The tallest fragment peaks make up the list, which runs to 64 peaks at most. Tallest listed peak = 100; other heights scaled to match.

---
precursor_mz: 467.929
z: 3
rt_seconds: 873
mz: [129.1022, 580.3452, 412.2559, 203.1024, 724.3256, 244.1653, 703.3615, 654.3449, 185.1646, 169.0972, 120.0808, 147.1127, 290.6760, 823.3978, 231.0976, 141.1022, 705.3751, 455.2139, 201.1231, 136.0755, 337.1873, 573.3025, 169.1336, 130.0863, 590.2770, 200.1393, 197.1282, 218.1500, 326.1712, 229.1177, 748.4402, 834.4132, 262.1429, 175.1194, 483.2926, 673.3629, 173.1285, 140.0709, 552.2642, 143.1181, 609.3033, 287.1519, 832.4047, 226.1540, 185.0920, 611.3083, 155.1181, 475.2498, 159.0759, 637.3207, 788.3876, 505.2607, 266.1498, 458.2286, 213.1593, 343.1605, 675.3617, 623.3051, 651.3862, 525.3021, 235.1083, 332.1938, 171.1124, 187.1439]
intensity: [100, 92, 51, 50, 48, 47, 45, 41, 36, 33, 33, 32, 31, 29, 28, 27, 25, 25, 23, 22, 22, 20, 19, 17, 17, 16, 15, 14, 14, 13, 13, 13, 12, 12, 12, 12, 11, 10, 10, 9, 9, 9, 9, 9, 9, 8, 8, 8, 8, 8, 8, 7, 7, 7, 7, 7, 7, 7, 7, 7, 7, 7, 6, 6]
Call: AKPVEEPAPAPAPK
Probability: 99%
Chemical formula: C64H104N16O19 | Theoretical neutral mass: 1400.7664 Da | Share of listed intensity explained: 44% | Order not shown by the fragments: A1-K2, P3-E5, P11-A12
Explained peaks: y1-H2O at 129.10 | y1-NH3 at 130.09 | y1 at 147.11 | b2 at 200.14 | y2-H2O at 226.15 | y2 at 244.17 | internal PAP at 266.15 | y6++ at 290.68 | internal PVE at 326.17 | internal PAPA at 337.19 | y4 at 412.26 | internal PVEE at 455.21 | y5 at 483.29 | b5 at 525.30 | internal PVEEP at 552.26 | y6 at 580.35 | internal PVEEPA at 623.31 | b6-NH3 at 637.32 | y7 at 651.39 | b6 at 654.34 | y8 at 748.44

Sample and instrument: Digestion: trypsin. Acquisition details: instrument Q Exactive HF, fragmentation HCD.